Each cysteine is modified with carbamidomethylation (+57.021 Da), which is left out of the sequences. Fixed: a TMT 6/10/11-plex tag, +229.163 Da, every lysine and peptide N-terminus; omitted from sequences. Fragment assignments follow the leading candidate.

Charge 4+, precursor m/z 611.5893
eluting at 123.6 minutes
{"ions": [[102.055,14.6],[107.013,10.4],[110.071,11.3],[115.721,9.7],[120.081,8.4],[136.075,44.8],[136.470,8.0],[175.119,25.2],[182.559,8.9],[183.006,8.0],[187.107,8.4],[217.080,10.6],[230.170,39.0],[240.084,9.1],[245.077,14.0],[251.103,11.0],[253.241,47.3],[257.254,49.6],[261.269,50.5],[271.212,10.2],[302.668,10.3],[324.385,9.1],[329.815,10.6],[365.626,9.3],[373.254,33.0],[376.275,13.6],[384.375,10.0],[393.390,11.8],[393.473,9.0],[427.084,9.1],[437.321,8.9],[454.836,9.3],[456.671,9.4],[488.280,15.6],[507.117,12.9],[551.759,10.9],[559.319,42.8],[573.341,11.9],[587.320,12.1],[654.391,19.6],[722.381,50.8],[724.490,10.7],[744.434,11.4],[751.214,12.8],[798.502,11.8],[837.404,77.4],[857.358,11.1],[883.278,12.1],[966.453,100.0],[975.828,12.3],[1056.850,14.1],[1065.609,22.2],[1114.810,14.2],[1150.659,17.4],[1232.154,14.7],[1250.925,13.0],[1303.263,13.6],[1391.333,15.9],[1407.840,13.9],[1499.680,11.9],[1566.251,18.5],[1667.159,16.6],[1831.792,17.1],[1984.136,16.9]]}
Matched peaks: 102.06 imm E | 110.07 imm H | 136.08 imm Y | 175.12 y1 | 230.17 cleaved tag | 373.25 y3 | 488.28 y4 | 559.32 y5 | 654.39 b7++ | 722.38 y6 | 724.49 b2 | 837.40 y7 | 966.45 y8
Assignment: KHQVLENAVEDYADVVR [firm]
PTMs: only the fixed ones
Calculated mass: 2442.3273 Da
Error: +0.3 ppm
Share of listed intensity explained: 40%
Backbone bonds with an ion: 9 of 16
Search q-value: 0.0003
Protein match: Spectrin beta chain (MGAL_10B079156, A0A8B6DFL6)
Taxon: Mytilus galloprovincialis
Precursor neutral mass: 2442.328 Da
Stretches of unproven order: K1-H2, Q3-N7, A8-V9

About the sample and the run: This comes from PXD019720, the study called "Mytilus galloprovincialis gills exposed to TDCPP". The sample comes from Mytilus galloprovincialis. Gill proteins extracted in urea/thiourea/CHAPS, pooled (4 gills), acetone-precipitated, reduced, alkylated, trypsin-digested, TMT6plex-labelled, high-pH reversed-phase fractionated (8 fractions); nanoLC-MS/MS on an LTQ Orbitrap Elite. Recorded for this sample: run type: fraction series; material: gills; mixed conditions: control, solvent control (acetone) and TDCPP 10 µg/L at 7 and 28 days; extract: high pH reversed-phase peptide fraction; fraction: fraction 4. The digestion used trypsin. The mass spectrometer used for acquisition was LTQ Orbitrap Elite.